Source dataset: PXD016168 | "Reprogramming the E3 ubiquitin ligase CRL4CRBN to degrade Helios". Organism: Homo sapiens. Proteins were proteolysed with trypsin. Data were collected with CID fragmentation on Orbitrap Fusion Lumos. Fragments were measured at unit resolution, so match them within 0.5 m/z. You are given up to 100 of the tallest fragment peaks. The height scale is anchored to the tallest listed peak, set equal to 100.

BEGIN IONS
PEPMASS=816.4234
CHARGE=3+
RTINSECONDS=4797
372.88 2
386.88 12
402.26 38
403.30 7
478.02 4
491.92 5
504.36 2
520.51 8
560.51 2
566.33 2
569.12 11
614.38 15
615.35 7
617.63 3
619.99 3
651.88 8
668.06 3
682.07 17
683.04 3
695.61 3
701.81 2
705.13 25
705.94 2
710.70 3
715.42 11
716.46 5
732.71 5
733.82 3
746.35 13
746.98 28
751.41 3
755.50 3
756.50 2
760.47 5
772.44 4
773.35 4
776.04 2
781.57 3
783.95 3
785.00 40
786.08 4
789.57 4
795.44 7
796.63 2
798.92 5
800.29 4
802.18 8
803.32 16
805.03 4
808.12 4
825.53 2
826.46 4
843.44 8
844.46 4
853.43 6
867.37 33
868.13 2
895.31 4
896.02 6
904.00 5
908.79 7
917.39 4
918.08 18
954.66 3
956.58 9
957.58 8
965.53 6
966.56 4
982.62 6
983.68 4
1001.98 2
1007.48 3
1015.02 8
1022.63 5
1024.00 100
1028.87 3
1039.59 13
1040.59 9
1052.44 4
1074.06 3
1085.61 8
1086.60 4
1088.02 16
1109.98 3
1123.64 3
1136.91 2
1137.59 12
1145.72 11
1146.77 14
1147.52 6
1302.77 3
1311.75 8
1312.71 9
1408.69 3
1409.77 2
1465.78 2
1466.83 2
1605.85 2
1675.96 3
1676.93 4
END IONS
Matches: {"[+229.1629]-C[+57.0215]RPEPLGPPEELQTPDGAVR": 0.99}
Modified residues: a TMT 6/10/11-plex tag on the N-terminus and carbamidomethylation on C1 | Chemical formula: C102[13C]4H172N29[15N]O34S | Calculated monoisotopic mass: 2446.2477 Da | Matched intensity: 53% | Protein: Tigger transposable element-derived protein 5 (TIGD5, Q53EQ6) | Protein positions: 381-400 | Observed mass: 2446.248 Da | Order not fixed by the main ion series: C1-E4, P5-L6, P9-E10, P15-D16, G17-A18, V19-R20
What each peak is: b16++ 1024.00, y4 402.26, b13++ 867.37, y13++ 705.13, b10++ 682.07, b18++ 1088.02, b12++ 803.32, y6 614.38, b7 1039.59, b11++ 746.35, b4++ 386.88, b8++ 569.12, y7 715.42, b7 isotope 1040.59, y9 956.58, y8 843.44, y10 1085.61, y12 1311.75, y4 isotope 403.30, b6 982.62, b6-NH3 965.53, y7 isotope 716.46, y8 isotope 844.46, b4 772.44, y10 isotope 1086.60, b6 isotope 983.68, y8-NH3 826.46, b6-NH3 isotope 966.56, y16 1675.96, y13 1408.69, y13 isotope 1409.77, y14 1465.78, y14 isotope 1466.83